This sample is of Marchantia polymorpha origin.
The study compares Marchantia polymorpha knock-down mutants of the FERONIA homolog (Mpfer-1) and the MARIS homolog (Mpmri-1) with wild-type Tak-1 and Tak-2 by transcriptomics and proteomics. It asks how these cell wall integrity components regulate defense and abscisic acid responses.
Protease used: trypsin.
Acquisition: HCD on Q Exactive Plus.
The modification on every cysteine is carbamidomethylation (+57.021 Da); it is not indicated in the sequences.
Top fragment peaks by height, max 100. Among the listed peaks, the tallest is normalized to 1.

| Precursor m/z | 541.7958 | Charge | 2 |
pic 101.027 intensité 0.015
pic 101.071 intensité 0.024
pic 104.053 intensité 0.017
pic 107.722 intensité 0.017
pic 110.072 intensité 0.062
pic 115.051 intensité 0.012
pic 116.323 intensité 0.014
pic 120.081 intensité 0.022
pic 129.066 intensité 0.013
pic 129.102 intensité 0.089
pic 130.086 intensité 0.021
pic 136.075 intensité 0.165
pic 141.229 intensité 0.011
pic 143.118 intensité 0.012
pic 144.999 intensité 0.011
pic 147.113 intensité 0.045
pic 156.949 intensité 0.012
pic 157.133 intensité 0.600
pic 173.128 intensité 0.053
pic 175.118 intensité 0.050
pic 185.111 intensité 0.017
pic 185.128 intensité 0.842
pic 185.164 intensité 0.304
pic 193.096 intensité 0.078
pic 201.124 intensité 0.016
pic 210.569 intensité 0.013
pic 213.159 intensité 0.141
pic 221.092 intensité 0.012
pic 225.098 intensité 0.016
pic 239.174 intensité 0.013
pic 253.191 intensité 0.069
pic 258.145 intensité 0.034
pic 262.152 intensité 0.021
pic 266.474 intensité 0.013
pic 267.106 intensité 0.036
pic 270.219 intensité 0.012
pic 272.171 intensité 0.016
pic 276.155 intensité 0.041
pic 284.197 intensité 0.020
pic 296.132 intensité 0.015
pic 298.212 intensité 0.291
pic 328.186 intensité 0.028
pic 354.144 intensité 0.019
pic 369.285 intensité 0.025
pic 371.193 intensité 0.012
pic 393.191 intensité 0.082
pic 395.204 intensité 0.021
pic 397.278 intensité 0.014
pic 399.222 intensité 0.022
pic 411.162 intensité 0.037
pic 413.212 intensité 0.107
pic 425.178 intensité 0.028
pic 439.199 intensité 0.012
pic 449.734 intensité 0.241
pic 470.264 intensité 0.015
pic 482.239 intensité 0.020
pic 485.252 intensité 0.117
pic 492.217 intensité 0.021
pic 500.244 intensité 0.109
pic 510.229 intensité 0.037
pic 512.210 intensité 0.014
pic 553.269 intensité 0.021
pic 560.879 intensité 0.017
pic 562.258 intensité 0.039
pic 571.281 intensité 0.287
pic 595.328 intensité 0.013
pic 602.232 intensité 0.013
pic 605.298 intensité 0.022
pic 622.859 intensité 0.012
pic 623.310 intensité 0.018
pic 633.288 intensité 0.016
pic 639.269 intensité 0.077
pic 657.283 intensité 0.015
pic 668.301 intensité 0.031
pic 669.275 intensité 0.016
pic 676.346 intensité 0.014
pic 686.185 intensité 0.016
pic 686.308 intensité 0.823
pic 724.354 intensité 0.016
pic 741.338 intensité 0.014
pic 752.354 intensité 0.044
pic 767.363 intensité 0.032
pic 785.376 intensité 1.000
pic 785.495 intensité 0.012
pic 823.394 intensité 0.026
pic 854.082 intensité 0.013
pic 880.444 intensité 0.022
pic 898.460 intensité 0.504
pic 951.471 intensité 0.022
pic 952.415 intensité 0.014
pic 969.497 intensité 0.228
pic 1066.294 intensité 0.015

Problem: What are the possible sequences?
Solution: LAIVDASHEK
Est. probability: 99%
Also possible: none

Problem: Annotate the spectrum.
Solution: y(7) at 785.376, b(2) at 185.128, y(6) at 686.308, a(2) at 157.133, y(8) at 898.460, int. IV-CO at 185.164, b(3) at 298.212, y(5) at 571.281, y(8)++ at 449.734, y(9) at 969.497, int. IV at 213.159, y(9)++ at 485.252, y(4) at 500.244, y(3) at 413.212, y(1)-H2O at 129.102, y(7)++ at 393.191, immonium H at 110.072, y(1) at 147.113, y(2) at 276.155, int. DASH at 411.162, int. HE at 267.106, y(2)-H2O at 258.145, y(7)-H2O at 767.363, y(6)-H2O at 668.301, int. ASHE at 425.178, int. IVD at 328.186, a(4) at 369.285, y(8)-H2O at 880.444, int. AIVD at 399.222, y(5)-H2O at 553.269, y(3)-H2O at 395.204, y(1)-NH3 at 130.086, int. AIV at 284.197, y(4)-H2O at 482.239, int. SH at 225.098, y(6)-NH3 at 669.275, int. ASH at 296.132, b(4) at 397.278, a(3) at 270.219

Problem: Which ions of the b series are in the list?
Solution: b2, b3 and b4.